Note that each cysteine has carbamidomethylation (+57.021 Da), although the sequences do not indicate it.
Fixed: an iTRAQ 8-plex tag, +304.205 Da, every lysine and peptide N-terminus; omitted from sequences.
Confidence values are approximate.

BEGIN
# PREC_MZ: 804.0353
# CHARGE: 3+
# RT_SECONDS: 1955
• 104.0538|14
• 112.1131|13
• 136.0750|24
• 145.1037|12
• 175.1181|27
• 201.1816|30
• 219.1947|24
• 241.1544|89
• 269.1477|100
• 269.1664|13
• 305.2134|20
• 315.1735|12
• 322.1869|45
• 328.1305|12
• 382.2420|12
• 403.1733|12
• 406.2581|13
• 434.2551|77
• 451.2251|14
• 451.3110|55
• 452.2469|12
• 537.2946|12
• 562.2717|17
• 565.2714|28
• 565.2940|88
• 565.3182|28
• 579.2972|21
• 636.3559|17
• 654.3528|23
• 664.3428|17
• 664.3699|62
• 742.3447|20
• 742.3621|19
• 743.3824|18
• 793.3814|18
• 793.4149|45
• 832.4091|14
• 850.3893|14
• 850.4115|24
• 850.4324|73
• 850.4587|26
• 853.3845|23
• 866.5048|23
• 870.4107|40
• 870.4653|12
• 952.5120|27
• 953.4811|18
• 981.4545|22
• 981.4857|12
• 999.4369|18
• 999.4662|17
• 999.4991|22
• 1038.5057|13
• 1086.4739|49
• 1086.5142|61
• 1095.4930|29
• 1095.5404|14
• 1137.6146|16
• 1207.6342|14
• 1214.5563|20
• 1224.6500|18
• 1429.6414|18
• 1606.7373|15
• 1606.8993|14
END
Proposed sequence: EMVEGMGGTQSEQYQEFR (prob. 99%)
Molecular formula: C94[13C]7H156N27[15N]O36S2
Theoretical neutral mass: 2409.0884 Da
Precursor mass error: -1.8 ppm
Bonds covered: 17 of 17
Taxon: Felis catus
Order taken from the database: none
Identified fragments: [(104.0538, "imm. M"), (136.0750, "imm. Y"), (175.1181, "y1"), (305.2134, "whole tag"), (322.1869, "y2"), (406.2581, "a1"), (434.2551, "b1"), (451.2251, "y3"), (537.2946, "a2"), (562.2717, "y4-NH3"), (565.2940, "b2"), (579.2972, "y4"), (664.3699, "b3"), (742.3447, "y5"), (793.4149, "b4"), (832.4091, "b5-H2O"), (850.4324, "b5"), (853.3845, "y6-NH3"), (870.4107, "y6"), (981.4545, "b6"), (999.4662, "y7"), (1038.5057, "b7"), (1086.4739, "y8"), (1095.4930, "b8"), (1214.5563, "y9"), (1429.6414, "y12")]

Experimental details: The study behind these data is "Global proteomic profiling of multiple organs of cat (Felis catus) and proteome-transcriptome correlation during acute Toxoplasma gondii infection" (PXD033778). Sampled organism(s): Felis catus. Conditions of this sample: time: 7 days post-infection. The sample was digested using trypsin. Measurements were performed with TripleTOF 5600 as the instrument.